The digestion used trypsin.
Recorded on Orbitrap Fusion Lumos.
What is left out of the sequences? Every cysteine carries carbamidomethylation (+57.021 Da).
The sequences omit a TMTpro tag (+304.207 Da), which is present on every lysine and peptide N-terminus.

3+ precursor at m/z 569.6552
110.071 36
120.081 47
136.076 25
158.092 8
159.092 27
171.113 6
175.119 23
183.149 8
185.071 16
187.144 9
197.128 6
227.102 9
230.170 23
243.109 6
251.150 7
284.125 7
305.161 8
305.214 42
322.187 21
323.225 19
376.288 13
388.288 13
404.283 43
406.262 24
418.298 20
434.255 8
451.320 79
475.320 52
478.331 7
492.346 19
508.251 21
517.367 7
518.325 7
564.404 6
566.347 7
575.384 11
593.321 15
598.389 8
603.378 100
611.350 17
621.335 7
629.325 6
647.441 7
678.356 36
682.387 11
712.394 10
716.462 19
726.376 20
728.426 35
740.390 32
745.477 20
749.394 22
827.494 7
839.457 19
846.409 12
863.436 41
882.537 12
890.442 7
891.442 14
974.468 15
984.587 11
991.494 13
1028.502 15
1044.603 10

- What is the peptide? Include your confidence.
  VAQIQNAGLGEFR
Confidence in the match: very high
Lower-ranked matches: none

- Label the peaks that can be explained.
  - 120.081: Imm-F
- 158.092: y1-NH3
- 171.113: int GL
- 175.119: y1
- 243.109: int QN
- 305.161: y2-NH3
- 305.214: whole tag
- 322.187: y2
- 376.288: a1
- 404.283: b1
- 475.320: b2
- 508.251: y4
- 575.384: a3
- 603.378: b3
- 621.335: y5
- 678.356: y6
- 716.462: b4
- 749.394: y7
- 827.494: b5-NH3
- 846.409: y8-NH3
- 863.436: y8
- 974.468: y9-NH3
- 991.494: y9

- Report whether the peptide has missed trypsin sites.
  The peptide contains none.

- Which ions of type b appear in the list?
  b1, b2, b3 and b4.

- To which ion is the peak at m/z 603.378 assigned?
  Assignment for m/z 603.378: b3, i.e. the first 3 residues (VAQ), charge 1+.

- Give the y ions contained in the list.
  y1, y2, y4, y5, y6, y7, y8 and y9.